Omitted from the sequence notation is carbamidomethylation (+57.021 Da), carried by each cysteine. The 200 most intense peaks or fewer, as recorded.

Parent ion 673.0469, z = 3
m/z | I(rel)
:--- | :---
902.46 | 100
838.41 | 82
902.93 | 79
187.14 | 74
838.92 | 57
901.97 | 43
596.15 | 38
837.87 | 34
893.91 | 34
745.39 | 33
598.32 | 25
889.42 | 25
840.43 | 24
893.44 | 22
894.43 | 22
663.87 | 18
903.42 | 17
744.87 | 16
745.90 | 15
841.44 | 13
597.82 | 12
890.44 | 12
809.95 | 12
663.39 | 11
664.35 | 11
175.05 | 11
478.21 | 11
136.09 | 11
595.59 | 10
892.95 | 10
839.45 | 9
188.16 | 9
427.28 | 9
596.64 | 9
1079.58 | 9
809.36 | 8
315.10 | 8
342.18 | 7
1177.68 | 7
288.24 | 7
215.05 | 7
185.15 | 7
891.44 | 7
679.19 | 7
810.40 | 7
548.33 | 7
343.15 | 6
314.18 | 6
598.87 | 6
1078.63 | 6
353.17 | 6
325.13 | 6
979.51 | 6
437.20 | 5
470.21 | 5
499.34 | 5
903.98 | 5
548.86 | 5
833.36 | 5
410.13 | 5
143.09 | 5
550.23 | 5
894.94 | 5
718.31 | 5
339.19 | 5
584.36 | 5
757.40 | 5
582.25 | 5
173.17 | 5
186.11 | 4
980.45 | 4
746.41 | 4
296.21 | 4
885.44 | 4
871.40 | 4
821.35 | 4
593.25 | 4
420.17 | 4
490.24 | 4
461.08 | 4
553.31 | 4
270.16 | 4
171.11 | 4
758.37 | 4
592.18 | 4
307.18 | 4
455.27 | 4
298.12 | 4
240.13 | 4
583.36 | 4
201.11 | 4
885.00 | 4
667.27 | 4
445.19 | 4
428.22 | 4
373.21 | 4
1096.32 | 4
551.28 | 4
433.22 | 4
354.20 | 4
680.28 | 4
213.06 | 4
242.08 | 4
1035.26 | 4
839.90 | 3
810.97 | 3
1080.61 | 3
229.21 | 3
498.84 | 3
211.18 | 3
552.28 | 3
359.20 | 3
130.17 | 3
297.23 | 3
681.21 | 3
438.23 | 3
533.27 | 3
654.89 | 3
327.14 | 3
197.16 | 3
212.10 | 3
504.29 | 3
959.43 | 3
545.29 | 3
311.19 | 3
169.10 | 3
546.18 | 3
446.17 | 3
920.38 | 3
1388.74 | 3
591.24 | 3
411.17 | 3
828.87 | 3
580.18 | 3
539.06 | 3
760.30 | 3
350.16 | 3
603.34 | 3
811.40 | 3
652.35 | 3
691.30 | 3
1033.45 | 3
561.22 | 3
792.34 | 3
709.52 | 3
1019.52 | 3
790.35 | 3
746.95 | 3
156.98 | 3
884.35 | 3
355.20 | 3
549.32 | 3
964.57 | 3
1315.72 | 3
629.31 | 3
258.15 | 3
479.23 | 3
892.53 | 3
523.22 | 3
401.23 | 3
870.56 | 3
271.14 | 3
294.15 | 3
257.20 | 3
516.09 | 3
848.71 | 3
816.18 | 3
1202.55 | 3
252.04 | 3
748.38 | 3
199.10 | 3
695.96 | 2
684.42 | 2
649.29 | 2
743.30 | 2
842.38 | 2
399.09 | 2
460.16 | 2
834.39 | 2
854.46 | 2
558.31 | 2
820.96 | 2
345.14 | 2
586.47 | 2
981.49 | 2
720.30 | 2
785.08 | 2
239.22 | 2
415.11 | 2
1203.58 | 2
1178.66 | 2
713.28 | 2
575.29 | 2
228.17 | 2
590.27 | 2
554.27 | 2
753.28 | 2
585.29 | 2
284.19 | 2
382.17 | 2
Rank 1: TIQGEYMVVRPSAIIAIR
Est. probability: 99%
Modified residues: none
Theoretical neutral mass: 2016.1190 Da
Precursor mass error: -0.1 ppm
Backbone bonds with an ion: 10 of 17
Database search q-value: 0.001
Organism: Trichodesmium erythraeum
Measured neutral mass: 2016.119 Da
Assigned peaks:
mz,ion
902.46,y16++
838.41,y15++
187.14,a2
745.39,y13++
598.32,y11++
840.43,y8
663.87,y12++
841.44,y8 M+1
809.95,y14++
175.05,y1
136.09,immonium Y
892.95,y16-H2O++
288.24,y2
215.05,b2
359.20,y3

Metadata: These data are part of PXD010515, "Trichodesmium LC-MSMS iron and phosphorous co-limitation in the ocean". The analysed material came from Trichodesmium erythraeum IMS101. Recorded for this sample: strain: IMS101. For digestion, trypsin was used. Instrument for these spectra: Orbitrap Fusion. Low-resolution MS/MS; allow 0.5 m/z on fragment masses.